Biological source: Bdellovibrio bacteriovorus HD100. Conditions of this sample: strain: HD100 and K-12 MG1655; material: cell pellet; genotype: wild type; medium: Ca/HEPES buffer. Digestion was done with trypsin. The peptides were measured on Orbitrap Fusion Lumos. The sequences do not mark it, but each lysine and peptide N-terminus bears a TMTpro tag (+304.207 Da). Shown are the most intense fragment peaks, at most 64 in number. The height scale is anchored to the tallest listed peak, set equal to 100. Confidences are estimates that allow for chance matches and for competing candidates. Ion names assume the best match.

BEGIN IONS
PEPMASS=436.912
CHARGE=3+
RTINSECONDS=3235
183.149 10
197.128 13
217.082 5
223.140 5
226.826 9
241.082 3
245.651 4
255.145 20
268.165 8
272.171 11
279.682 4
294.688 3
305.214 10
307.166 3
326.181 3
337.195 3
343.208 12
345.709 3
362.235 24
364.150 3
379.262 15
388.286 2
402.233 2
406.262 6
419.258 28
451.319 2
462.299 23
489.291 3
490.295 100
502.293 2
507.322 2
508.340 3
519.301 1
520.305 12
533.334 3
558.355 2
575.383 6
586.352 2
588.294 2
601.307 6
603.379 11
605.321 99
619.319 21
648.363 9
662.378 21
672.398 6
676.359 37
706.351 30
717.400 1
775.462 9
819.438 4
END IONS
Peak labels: 272.171 y2 +PR, 343.208 y3 +A, 619.319 y5 +EF, 706.351 y6 +S, 362.235 b1 +G, 490.295 b2 +Q, 603.379 b3 +I, 255.145 y2-NH3, 326.181 y3-NH3, 601.307 y5-H2O, 586.352 b3-NH3, 672.398 b4-H2O, 462.299 a2, 575.383 a3, 217.082 int SE, 364.150 int SEF, 305.214 cleaved tag
Ranked matches:
#1 GQISEFAPR [very high]
Modified residues: only the fixed ones | Theoretical neutral mass: 1307.7158 Da | Matched intensity: 47% | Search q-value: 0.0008 | Source protein: Polyribonucleotide nucleotidyltransferase (pnp, Q6MMS2) | Residues: 549-557 | Taxon: Bdellovibrio bacteriovorus | Observed mass: 1307.714 Da